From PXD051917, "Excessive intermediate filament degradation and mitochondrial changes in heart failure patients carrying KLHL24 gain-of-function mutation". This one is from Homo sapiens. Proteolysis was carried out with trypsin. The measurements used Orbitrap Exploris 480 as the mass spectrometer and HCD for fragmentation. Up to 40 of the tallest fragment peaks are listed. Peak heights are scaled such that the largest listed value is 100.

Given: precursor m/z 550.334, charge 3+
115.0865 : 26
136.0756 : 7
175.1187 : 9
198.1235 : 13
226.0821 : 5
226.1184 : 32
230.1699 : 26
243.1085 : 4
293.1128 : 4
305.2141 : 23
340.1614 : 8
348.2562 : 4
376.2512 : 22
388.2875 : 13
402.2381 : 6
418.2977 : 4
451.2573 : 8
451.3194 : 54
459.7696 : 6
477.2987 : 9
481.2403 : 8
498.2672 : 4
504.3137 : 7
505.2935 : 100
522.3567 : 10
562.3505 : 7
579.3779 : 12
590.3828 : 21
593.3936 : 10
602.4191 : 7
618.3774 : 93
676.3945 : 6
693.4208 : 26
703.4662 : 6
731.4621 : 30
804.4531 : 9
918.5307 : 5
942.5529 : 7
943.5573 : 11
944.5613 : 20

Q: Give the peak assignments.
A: 198.1235 PQ-CO internal, 226.1184 PQ internal, 243.1085 QN internal, 305.2141 whole tag, 340.1614 PQN internal, 348.2562 a1, 376.2512 b1, 451.2573 y5-NH3++, 451.3194 y1, 459.7696 y5++, 477.2987 a2, 505.2935 b2, 562.3505 y2-NH3, 579.3779 y2, 590.3828 a3, 618.3774 b3, 676.3945 y3-NH3, 693.4208 y3, 703.4662 a4, 731.4621 b4, 804.4531 y4-NH3, 918.5307 y5

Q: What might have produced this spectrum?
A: (tmtpro)-AEIIPQNQK(tmtpro) (prob. 99%)

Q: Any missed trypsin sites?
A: No missed sites.

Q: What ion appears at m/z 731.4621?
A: You are looking at b4 at m/z 731.4621, which corresponds to the first 4 residues (AEII), charge 1+.